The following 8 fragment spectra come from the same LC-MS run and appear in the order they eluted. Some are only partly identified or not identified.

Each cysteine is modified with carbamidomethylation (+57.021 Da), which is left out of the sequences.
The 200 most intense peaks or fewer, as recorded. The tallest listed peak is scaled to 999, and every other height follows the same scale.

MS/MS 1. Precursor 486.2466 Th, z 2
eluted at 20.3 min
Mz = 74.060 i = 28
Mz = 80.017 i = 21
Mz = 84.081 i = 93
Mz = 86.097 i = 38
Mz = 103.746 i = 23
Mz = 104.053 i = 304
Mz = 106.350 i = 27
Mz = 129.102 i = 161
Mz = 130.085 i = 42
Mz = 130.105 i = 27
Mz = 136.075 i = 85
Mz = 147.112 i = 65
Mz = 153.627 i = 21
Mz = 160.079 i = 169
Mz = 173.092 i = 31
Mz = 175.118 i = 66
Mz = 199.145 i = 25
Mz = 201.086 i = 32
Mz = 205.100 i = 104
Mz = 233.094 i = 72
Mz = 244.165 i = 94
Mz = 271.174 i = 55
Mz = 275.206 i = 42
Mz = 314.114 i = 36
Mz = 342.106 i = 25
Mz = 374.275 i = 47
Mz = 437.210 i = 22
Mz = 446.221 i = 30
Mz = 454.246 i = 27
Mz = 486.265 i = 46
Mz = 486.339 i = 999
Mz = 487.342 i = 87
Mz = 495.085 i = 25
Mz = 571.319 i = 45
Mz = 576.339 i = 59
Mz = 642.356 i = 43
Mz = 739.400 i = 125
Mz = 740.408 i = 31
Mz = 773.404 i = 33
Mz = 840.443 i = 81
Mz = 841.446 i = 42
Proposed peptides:
#1 MTYSDVKK (0.99)
Intensity explained: 41% | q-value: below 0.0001
Fragment annotation:
y1+ 147.112
y2+ 275.206
y3+ 374.275
y5+ 576.339
y6+ 739.400
y7+ 840.443
b2+ 233.094
y1-H2O+ 129.102
y1-NH3+ 130.085
a2+ 205.100
imm. T 74.060
imm. K-NH3 84.081
imm. M 104.053
imm. Y 136.075
y1-H2O+ iso1 130.105
y6+ iso1 740.408
y7+ iso1 841.446

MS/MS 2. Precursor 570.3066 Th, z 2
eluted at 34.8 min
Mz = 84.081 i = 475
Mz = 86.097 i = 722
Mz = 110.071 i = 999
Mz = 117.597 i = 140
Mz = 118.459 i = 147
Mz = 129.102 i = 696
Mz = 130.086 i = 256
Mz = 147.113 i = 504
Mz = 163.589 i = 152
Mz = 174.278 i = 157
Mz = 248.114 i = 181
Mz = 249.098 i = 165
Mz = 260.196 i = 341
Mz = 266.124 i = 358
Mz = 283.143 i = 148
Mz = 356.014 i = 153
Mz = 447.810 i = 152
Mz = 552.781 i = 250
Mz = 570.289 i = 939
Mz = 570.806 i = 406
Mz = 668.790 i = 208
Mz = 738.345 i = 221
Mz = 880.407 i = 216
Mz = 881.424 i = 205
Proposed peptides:
#1 HQEETIAALK (0.90)
Intensity explained: 63% | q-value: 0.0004
Fragment annotation:
y1+ 147.113
y2+ 260.196
b2+ 266.124
b6+ 738.345
b8+ 880.407
y1-H2O+ 129.102
y1-NH3+ 130.086
b2-H2O+ 248.114
b2-NH3+ 249.098
imm. K-NH3 84.081
imm. L/I 86.097
imm. H 110.071

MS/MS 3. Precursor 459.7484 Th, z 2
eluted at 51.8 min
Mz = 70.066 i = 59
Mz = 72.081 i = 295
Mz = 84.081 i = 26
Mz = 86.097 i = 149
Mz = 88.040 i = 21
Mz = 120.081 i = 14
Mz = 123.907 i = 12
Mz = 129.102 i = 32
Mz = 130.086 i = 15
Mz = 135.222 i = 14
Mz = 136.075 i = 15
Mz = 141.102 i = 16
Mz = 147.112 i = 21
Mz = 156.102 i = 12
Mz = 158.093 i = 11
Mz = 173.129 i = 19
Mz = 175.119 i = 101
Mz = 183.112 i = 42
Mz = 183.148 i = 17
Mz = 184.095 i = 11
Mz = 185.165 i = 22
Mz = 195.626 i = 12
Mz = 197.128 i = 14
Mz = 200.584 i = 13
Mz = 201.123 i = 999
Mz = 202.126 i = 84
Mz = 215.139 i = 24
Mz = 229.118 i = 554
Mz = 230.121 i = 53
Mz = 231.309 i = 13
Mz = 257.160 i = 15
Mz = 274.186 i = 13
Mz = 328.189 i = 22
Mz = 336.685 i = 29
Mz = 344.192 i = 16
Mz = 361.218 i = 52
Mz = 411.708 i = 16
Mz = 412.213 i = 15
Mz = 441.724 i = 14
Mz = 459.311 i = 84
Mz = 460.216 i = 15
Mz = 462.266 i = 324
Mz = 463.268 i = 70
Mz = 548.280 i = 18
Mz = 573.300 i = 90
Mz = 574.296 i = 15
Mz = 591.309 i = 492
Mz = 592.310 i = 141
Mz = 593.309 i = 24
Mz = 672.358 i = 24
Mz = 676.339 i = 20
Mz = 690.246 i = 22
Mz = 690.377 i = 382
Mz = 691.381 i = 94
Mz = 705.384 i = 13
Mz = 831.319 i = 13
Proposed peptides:
#1 DLVETSVR (0.99)
Intensity explained: 85% | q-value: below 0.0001
Fragment annotation:
y1+ 175.119
y2+ 274.186
y3+ 361.218
y4+ 462.266
y5+ 591.309
y6+ 690.377
b2+ 229.118
b3+ 328.189
y1-NH3+ 158.093
y2-NH3+ 257.160
y3-NH3+ 344.192
y5-H2O+ 573.300
y6-H2O++ 336.685
a1+ 88.040
a2+ 201.123
imm. V 72.081
imm. L/I 86.097
a2+ iso1 202.126
b2+ iso1 230.121
y4+ iso1 463.268
y5+ iso1 592.310
y5+ iso2 593.309
y6+ iso1 691.381

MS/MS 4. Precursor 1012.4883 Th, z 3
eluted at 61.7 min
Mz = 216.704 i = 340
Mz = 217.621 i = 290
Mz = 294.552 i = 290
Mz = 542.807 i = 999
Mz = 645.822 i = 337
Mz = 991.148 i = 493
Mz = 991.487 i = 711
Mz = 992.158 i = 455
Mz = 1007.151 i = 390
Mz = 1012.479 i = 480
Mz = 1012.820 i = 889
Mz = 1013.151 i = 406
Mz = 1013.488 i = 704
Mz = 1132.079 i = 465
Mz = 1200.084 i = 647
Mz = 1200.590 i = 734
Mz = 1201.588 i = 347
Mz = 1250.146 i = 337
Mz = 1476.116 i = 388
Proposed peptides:
#1 GMM[Oxidation]TTVHSYTNDQQILDLPHKDYRR (0.35)
#2 GM[Oxidation]MTTVHSYTNDQQILDLPHKDYRR (0.20)
#3 none of these (0.45)
Fragment annotation for the leading candidate:
y8++ 542.807
y19++ 1200.084
prec-CH4SO+++ 991.148
prec-CH4SO+++ iso1 991.487
y19++ iso1 1200.590

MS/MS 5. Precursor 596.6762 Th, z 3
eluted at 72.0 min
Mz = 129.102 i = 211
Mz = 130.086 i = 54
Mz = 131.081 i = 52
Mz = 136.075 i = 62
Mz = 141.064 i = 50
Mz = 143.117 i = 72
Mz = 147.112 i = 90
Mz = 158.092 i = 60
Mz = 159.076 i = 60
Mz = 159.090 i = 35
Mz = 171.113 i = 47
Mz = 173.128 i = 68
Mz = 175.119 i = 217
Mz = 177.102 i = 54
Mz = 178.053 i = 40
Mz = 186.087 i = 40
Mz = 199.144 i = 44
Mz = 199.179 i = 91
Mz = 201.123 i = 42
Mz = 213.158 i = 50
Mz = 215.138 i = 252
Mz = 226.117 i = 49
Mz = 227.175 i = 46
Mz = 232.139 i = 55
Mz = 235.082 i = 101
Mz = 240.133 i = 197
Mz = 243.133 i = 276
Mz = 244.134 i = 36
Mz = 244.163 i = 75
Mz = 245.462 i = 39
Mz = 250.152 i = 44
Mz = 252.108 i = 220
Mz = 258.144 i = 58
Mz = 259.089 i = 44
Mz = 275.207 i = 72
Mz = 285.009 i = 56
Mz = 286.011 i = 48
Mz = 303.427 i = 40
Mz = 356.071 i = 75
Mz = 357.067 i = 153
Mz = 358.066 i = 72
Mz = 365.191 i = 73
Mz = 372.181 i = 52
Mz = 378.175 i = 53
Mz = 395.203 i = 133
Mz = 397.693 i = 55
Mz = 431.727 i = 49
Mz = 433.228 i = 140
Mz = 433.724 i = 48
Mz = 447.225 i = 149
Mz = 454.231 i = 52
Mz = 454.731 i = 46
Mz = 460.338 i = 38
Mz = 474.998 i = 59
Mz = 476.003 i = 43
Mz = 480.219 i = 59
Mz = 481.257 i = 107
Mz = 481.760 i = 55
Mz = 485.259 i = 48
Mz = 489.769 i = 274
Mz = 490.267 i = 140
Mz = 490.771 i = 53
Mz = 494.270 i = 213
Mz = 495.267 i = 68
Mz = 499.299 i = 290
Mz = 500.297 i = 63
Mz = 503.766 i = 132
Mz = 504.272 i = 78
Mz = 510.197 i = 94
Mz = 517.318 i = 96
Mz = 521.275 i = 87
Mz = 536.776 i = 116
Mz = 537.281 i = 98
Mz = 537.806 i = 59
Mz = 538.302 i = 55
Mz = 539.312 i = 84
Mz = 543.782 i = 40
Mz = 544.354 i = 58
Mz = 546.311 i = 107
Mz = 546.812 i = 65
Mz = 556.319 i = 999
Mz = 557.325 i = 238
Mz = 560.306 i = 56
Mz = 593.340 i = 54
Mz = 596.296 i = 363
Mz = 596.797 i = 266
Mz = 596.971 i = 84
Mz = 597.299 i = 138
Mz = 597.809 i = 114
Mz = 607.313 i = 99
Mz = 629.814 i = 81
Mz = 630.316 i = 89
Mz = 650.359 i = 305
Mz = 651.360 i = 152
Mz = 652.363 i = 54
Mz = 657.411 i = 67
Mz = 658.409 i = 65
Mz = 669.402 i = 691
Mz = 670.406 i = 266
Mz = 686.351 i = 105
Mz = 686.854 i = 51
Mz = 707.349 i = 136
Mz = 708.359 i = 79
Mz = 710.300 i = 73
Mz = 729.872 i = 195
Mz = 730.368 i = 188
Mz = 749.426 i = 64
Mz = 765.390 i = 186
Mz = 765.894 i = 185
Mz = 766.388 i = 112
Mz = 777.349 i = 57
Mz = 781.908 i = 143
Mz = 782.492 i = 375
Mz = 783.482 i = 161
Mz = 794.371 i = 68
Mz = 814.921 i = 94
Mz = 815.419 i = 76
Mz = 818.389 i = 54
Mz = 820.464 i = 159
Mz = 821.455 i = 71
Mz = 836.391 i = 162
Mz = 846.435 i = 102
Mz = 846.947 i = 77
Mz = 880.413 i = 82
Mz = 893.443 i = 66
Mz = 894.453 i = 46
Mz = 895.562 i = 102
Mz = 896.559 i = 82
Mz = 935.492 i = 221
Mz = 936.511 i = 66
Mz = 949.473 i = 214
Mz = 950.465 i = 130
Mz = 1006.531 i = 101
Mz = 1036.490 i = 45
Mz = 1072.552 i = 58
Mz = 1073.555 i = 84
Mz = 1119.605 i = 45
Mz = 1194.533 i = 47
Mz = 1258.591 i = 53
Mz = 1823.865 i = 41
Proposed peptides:
#1 NHIDKADVLLLGPQVR (0.99)
Intensity explained: 30% | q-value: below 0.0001
Fragment annotation:
y1+ 175.119
y4+ 499.299
y4++ 250.152
y5+ 556.319
y6+ 669.402
y7+ 782.492
y8+ 895.562
b2+ 252.108
b3+ 365.191
b4+ 480.219
b7+ 794.371
b7++ 397.693
b8+ 893.443
b8++ 447.225
b9+ 1006.531
b9++ 503.766
b10+ 1119.605
b10++ 560.306
y1-NH3+ 158.092
b2-NH3+ 235.082
b7-NH3+ 777.349
b9++ iso1 504.272
y5+ iso1 557.325
y6+ iso1 670.406
b8+ iso1 894.453
y8+ iso1 896.559
Probable co-eluting peptide: GTVASLGEHDAVGVVYGR [z=3] - b2+ 159.076, y2+ 232.139, b3+ 258.144, y3+ 395.203, y4+ 494.270, y5+ 593.340, y6+ 650.359, y7+ 749.426, y8+ 820.464, y9+ 935.492, y10+ 1072.552

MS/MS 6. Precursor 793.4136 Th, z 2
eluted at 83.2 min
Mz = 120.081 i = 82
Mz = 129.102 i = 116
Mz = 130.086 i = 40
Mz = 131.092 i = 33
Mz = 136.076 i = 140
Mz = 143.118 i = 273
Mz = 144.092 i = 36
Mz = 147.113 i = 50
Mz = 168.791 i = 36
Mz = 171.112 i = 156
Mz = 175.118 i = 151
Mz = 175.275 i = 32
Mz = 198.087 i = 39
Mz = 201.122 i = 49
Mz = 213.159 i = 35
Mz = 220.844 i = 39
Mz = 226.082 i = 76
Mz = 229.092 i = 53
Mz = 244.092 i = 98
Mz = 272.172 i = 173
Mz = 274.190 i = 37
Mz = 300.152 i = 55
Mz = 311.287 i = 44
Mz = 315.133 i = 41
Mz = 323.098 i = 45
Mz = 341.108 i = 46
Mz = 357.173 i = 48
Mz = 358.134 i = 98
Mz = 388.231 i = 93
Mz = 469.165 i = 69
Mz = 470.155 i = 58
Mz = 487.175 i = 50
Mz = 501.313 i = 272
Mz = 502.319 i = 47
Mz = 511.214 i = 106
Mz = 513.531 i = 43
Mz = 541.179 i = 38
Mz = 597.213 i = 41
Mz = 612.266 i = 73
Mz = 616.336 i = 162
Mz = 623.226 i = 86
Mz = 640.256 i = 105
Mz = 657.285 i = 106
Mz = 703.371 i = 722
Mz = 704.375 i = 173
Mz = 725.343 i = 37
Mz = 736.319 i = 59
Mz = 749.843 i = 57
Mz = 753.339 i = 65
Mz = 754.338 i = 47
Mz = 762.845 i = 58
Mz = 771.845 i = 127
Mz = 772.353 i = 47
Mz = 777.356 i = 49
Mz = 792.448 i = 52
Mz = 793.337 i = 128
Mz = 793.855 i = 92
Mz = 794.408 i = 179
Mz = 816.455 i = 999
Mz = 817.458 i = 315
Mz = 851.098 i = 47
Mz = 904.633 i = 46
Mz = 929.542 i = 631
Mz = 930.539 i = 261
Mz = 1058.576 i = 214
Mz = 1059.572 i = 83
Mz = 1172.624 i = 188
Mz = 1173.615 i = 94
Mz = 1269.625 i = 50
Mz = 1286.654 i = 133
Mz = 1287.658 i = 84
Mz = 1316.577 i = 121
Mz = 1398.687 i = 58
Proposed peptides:
#1 AVENNEIISDINVR (0.99)
Intensity explained: 69% | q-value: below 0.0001
Fragment annotation:
y1+ 175.118
y2+ 274.190
y3+ 388.231
y4+ 501.313
y5+ 616.336
y6+ 703.371
y7+ 816.455
y8+ 929.542
y9+ 1058.576
y10+ 1172.624
y11+ 1286.654
b2+ 171.112
b3+ 300.152
b6+ 657.285
y11-NH3+ 1269.625
y12-NH3+ 1398.687
b5-NH3+ 511.214
b6-NH3+ 640.256
b7-NH3+ 753.339
a2+ 143.118
int(IS) 201.122
int(EN-H2O) 226.082
int(NN) 229.092
int(EN) 244.092
int(ENN) 358.134
int(ENNE) 487.175
y4+ iso1 502.319
y6+ iso1 704.375
b7-NH3+ iso1 754.338
y7+ iso1 817.458
y8+ iso1 930.539
y9+ iso1 1059.572
y11+ iso1 1287.658

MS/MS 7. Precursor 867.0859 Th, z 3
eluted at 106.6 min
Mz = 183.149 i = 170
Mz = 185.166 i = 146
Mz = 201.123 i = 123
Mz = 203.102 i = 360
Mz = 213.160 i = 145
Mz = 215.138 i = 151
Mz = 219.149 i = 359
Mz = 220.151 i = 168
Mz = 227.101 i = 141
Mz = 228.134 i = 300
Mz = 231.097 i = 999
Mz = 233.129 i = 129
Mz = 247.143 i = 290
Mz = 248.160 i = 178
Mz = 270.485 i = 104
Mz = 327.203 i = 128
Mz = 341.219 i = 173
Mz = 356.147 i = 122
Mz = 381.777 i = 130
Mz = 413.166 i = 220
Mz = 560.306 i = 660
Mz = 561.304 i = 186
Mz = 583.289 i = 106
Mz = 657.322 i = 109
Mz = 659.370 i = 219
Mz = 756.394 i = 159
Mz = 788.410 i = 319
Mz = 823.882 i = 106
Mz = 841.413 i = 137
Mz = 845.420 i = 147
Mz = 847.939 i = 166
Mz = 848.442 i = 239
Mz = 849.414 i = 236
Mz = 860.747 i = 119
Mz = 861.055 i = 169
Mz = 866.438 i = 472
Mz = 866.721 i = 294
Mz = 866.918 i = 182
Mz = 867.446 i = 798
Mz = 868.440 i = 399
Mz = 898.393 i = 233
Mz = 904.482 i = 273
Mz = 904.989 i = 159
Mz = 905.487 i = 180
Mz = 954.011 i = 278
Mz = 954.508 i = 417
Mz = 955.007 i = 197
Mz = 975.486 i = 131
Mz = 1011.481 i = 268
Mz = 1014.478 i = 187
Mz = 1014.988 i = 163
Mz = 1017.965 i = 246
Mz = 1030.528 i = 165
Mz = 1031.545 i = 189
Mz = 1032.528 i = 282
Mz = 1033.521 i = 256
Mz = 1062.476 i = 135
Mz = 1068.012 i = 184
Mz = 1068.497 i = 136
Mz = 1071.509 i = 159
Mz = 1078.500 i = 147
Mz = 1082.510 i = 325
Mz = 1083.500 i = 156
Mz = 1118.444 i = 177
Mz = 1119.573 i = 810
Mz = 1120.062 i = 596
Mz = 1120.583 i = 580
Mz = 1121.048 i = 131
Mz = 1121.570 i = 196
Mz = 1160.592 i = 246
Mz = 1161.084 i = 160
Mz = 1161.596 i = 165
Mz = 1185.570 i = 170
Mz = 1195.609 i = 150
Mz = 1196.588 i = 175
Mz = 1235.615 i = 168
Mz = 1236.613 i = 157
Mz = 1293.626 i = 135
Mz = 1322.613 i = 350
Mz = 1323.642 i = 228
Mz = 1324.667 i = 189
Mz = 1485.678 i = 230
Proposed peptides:
#1 TEMPISQDMKDKIALFCDIDTK (0.90)
Intensity explained: 21% | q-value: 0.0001
Fragment annotation:
y2+ 248.160
y7+ 898.393
y8+ 1011.481
y9+ 1082.510
y10+ 1195.609
y14++ 849.414
y17++ 1014.478
y19++ 1119.573
b2+ 231.097
b18++ 1062.476
a2+ 203.102
y17++ iso1 1014.988

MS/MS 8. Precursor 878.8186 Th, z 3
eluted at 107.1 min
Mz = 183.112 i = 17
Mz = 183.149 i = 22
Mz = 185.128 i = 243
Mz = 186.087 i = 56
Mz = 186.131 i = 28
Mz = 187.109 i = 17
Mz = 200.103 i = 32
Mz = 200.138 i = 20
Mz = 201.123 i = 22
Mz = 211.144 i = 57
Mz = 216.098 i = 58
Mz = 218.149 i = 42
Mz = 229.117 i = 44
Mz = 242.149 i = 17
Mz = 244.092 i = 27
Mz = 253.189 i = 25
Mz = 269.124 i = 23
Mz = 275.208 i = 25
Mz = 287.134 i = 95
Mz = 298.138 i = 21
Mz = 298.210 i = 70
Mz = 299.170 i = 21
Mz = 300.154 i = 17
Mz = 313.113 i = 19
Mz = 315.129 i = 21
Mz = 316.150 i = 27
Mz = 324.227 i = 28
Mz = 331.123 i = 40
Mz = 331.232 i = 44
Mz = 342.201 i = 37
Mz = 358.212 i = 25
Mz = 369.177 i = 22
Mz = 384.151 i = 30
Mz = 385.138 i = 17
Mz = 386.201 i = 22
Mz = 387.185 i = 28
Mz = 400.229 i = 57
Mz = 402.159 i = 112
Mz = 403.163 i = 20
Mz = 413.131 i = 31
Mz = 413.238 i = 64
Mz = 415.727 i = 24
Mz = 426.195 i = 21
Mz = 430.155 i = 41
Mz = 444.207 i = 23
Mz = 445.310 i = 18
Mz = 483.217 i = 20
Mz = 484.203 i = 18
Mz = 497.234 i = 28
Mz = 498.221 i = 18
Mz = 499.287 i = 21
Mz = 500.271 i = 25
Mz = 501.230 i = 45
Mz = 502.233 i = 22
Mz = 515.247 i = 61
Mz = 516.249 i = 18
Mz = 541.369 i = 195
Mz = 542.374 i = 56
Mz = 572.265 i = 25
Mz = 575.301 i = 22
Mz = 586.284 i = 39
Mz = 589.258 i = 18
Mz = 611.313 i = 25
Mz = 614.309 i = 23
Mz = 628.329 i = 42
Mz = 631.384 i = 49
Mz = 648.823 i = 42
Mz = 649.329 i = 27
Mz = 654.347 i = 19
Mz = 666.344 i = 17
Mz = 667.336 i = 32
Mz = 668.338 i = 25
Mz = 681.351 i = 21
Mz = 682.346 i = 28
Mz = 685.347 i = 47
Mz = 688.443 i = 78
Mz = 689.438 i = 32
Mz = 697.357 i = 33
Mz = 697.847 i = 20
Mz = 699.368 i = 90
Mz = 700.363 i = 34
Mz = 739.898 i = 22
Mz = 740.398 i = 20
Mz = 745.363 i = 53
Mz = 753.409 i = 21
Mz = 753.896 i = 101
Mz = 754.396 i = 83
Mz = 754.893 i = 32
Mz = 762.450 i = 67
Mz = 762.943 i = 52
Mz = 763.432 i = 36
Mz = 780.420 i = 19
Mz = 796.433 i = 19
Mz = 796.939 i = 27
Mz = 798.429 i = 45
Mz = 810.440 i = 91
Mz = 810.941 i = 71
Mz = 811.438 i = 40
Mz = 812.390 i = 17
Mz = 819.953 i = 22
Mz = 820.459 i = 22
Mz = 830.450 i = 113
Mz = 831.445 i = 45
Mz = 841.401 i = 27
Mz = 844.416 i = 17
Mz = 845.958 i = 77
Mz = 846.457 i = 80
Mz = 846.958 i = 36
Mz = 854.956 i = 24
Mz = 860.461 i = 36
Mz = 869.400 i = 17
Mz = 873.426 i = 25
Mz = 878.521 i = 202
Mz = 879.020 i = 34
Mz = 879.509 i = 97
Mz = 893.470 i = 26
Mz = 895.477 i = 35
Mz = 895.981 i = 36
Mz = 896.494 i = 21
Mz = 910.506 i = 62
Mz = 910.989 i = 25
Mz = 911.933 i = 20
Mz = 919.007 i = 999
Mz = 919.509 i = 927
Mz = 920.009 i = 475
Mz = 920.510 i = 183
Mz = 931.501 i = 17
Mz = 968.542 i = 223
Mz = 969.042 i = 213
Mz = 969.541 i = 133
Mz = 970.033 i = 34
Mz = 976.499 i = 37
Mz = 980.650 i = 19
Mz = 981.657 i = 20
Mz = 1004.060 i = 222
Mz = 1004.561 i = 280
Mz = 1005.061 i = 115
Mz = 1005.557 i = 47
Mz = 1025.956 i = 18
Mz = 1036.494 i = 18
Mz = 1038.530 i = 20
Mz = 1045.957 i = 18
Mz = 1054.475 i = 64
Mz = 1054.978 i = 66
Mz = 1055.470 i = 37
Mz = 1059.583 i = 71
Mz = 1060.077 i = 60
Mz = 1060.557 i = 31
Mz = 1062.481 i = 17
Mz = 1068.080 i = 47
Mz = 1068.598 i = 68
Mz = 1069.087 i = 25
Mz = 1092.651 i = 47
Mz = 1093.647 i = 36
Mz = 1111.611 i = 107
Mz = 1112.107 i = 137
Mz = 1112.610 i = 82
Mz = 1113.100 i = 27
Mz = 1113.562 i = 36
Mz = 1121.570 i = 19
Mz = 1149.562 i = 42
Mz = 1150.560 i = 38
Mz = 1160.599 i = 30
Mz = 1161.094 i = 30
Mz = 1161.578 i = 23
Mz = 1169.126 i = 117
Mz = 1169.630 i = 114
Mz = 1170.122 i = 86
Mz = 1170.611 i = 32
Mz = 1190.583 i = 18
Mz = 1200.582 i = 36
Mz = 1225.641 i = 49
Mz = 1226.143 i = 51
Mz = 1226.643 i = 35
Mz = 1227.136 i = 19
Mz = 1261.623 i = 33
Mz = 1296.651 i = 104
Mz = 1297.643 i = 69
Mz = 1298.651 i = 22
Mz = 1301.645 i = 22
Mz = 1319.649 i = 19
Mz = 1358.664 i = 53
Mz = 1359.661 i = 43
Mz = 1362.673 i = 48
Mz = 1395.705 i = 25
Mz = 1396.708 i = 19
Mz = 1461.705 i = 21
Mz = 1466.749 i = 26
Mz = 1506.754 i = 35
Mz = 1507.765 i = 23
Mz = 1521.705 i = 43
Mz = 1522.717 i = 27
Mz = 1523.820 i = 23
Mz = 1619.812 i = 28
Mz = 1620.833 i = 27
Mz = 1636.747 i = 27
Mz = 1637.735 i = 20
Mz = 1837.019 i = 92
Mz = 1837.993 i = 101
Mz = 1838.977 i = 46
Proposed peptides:
#1 ALLDSQAVPTDFQRPGHIFPLIAK (0.99)
Intensity explained: 61% | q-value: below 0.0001
Fragment annotation:
y2+ 218.149
y3+ 331.232
y5+ 541.369
y6+ 688.443
y10+ 1092.651
y13++ 762.450
y14++ 819.953
y16+ 1837.019
y16++ 919.007
y17++ 968.542
y18++ 1004.060
y19++ 1068.080
y20++ 1111.611
y21++ 1169.126
y22++ 1225.641
b2+ 185.128
b3+ 298.210
b4+ 413.238
b5+ 500.271
b6+ 628.329
b7+ 699.368
b8+ 798.429
b9+ 895.477
y2-H2O+ 200.138
y2-NH3+ 201.123
y16-NH3++ 910.506
y19-NH3++ 1059.583
y21-NH3++ 1160.599
b6-NH3+ 611.313
b7-H2O+ 681.351
b7-NH3+ 682.346
b8-H2O+ 780.420
b19-H2O++ 1038.530
int(PL-CO) 183.149
int(PL) 211.144
int(SQ) 216.098
int(LD) 229.117
int(SQA-H2O) 269.124
int(SQA) 287.134
int(LDS-H2O) 298.138
int(QAV) 299.170
int(DSQ-H2O) 313.113
int(LDS) 316.150
int(PLI) 324.227
int(DSQ) 331.123
int(LLD) 342.201
int(IFP) 358.212
int(SQAV) 386.201
int(DSQA) 402.159
int(LDSQ) 444.207
int(PTDFQ) 589.258
int(PTDFQR) 745.363
b2+ iso1 186.131
int(DSQA) iso1 403.163
y5+ iso1 542.374
y14++ iso1 820.459
y16++ iso1 919.509
y16++ iso2 920.009
y16++ iso3 920.510
y17++ iso1 969.042
y17++ iso2 969.541
y18++ iso1 1004.561
y18++ iso2 1005.061
y18++ iso3 1005.557
y19-NH3++ iso1 1060.077
y10+ iso1 1093.647
y20++ iso1 1112.107
y20++ iso2 1112.610
y21-NH3++ iso1 1161.094
y21++ iso1 1169.630
y21++ iso2 1170.122
y22++ iso1 1226.143
y22++ iso2 1226.643
y22++ iso3 1227.136
Probable co-eluting peptide: AQDGDILVAGGM[Oxidation]ESMSNIPYAVPAGR [z=3] - b2+ 200.103, b3+ 315.129, y4+ 400.229, y8+ 830.450, y13+ 1362.673

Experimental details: Source species: Bacillus atrophaeus ATCC 9372. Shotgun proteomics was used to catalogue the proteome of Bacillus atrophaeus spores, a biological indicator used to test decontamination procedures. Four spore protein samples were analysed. Conditions of this sample: strain: ATCC 9372; material: spores; extract: SDS-PAGE single band, trypsin digest. Protease for the digest: trypsin. Instrument = Q Exactive HF.